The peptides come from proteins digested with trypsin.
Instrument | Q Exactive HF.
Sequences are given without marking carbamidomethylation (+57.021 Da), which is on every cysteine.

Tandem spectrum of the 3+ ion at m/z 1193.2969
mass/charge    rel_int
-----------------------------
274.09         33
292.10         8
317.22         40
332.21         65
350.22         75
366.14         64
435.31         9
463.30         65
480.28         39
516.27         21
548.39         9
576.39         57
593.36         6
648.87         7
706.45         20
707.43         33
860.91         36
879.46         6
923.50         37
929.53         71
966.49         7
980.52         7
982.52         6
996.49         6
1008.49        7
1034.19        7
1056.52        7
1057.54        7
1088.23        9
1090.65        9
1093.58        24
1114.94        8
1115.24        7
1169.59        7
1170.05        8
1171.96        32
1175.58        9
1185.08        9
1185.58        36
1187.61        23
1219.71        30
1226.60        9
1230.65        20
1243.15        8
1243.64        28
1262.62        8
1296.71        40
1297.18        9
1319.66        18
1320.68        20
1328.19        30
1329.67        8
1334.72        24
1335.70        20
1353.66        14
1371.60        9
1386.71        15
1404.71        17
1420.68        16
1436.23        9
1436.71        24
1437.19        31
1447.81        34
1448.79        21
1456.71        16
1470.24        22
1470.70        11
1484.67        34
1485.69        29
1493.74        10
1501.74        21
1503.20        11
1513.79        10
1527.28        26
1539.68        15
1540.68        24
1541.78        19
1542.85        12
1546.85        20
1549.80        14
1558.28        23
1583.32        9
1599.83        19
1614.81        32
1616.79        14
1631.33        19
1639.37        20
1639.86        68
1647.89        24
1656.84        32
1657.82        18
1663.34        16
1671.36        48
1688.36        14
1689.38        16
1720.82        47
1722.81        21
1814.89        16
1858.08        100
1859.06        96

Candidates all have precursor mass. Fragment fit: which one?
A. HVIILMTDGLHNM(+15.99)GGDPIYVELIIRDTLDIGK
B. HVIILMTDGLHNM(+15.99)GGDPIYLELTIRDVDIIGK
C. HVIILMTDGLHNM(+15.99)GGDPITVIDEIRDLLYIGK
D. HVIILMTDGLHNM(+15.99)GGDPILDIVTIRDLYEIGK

Option: C; peptide: HVIILMTDGLHNM(+15.99)GGDPITVIDEIRDLLYIGK. Counting the matched b and y ions gives 20 for A, 20 for B, 30 for C and 20 for D.

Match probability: 0.99
Ion assignments:
317.22,y3
480.28,y4
593.36,y5
706.45,y6
1090.65,y9
1219.71,y10
1334.72,y11
1447.81,y12
1546.85,y13
1858.08,y16
929.53,y16^2
1243.15,y22^2
1328.19,y24^2
1436.23,y26^2
1501.74,y27^2
1558.28,y28^2
1614.81,y29^2
1671.36,y30^2
350.22,b3
463.30,b4
576.39,b5
707.43,b6
923.50,b8
980.52,b9
1230.65,b11
1720.82,b16
860.91,b16^2
1436.71,b26^2
1549.80,b28^2
1631.33,b29^2
1319.66,y24-NH3^2
1639.37,y30-CH4SO^2
332.21,b3-H2O
1541.78,b15-CH4SO
1057.54,b20-NH3^2
435.31,a4
548.39,a5
1171.96,prec-CH4SO^3
1187.61,prec-NH3^3
1639.86,y30-CH4SO^2 isotope